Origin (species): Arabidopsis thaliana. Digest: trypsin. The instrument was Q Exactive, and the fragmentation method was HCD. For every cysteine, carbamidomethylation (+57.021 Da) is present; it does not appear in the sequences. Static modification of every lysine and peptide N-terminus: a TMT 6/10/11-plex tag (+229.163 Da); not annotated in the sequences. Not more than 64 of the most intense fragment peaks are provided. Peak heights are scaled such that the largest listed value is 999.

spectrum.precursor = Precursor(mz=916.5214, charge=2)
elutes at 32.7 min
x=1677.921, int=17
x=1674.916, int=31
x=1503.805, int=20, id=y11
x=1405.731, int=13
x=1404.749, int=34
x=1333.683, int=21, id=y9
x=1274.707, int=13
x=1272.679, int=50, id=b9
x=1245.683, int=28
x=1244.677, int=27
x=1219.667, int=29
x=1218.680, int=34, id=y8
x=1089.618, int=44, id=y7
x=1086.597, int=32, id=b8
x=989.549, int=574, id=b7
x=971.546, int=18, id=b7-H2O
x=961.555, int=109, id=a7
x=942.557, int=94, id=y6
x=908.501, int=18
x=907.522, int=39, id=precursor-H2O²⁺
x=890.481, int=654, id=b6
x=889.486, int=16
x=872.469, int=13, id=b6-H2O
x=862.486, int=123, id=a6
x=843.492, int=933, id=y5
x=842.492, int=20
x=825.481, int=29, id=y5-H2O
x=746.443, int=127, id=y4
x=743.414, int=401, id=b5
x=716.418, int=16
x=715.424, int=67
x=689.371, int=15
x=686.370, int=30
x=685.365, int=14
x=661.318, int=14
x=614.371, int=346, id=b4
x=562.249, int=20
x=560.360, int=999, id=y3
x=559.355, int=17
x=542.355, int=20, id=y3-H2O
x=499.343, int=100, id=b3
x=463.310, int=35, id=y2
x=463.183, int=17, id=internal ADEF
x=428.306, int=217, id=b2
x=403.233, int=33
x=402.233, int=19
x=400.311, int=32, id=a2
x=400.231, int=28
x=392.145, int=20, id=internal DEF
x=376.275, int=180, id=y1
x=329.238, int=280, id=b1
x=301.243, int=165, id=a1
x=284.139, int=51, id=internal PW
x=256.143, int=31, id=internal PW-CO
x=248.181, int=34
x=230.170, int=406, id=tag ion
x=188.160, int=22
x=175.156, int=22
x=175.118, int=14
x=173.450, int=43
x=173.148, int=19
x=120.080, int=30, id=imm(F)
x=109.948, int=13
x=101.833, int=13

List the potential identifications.
VVADEFVPWPSK
Reliability: confident, 99%
Runners-up: none found

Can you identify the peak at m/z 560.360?
Assignment for m/z 560.360: y3, i.e. the last 3 residues (PSK), charge 1+.

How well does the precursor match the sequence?
Theoretical m/z = 916.5216, thus error = -0.2 ppm.

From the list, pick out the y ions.
y1, y2, y3, y4, y5, y6, y7, y8, y9 and y11.

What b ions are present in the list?
b1, b2, b3, b4, b5, b6, b7, b8 and b9.